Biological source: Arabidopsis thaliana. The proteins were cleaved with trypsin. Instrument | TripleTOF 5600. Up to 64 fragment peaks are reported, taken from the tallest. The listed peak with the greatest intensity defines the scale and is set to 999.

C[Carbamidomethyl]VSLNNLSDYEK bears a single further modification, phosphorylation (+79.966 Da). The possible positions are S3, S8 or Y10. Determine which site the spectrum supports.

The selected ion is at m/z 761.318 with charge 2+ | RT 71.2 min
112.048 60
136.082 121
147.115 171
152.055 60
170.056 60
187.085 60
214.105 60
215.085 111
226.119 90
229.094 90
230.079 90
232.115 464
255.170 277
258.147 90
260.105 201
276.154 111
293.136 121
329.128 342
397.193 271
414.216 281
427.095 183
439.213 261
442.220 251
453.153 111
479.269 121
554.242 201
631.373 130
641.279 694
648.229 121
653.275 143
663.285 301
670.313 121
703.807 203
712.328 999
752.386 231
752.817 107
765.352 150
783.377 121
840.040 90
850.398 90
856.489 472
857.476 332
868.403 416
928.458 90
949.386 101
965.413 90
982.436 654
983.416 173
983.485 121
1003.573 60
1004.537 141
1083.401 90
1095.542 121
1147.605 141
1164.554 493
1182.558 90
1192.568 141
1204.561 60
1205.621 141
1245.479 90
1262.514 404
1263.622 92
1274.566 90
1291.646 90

The location is S3: C[Carbamidomethyl]VS[Phospho]LNNLSDYEK. There is a fit between y5 at 641.279, y7 at 868.403 and y8 at 982.436 and S3, and none between y5 at 641.279, y7 at 868.403 and y8 at 982.436 and S8. The evidence from y5 at 641.279, y7 at 868.403 and y8 at 982.436 fits S3 and not Y10.

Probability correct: 99%
Peak annotations: y1 = 147.115, a2 = 232.115, y2-18 = 258.147, b2 = 260.105, y2 = 276.154, b3-98 = 329.128, b3 = 427.095, y3 = 439.213, b4-98 = 442.220, y4 = 554.242, y5 = 641.279, parent-98^2+ = 712.328, parent-17^2+ = 752.817, b7-98 = 783.377, y7-18 = 850.398, y7 = 868.403, y8-17 = 965.413, y8 = 982.436, b9 = 1083.401, y9 = 1095.542, y10-98 = 1164.554, y10-17 = 1245.479, y10 = 1262.514, y11-98 = 1263.622